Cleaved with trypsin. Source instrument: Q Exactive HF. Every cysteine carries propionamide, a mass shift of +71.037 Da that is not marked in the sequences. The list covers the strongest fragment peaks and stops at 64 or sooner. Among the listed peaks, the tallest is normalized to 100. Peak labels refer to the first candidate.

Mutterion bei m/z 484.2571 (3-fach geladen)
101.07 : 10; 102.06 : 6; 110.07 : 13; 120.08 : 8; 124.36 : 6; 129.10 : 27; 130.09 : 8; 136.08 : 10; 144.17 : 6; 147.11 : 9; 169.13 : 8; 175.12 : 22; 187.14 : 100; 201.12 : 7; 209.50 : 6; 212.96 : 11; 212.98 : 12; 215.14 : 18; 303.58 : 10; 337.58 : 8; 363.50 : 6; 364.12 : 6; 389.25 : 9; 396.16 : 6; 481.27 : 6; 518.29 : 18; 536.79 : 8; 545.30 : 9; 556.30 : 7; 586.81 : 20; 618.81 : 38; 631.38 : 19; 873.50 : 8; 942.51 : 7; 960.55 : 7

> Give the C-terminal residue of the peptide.
Arginine, R.

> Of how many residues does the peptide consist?
The peptide is 12 residues long.

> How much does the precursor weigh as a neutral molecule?
It comes to 1449.749 Da, via (m/z − 1.00728) × 3.

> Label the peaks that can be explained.
102.06,imm. E
175.12,y1
187.14,a2
215.14,b2
389.25,y3
518.29,y4
536.79,y9-NH3(2+)
545.30,y9(2+)
586.81,y10-CH4SO(2+)
618.81,y10(2+)
631.38,y5
873.50,y7
960.55,y8

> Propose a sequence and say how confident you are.
TLM[Oxidation]ESNKLETIR
Confidence: near certain
Alternative assignments: -

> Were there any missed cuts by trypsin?
1, after K7.

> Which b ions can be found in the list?
b2.

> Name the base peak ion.
The ion at m/z 187.14 is a2, corresponding to the first 2 residues (TL), charge 1+, minus CO.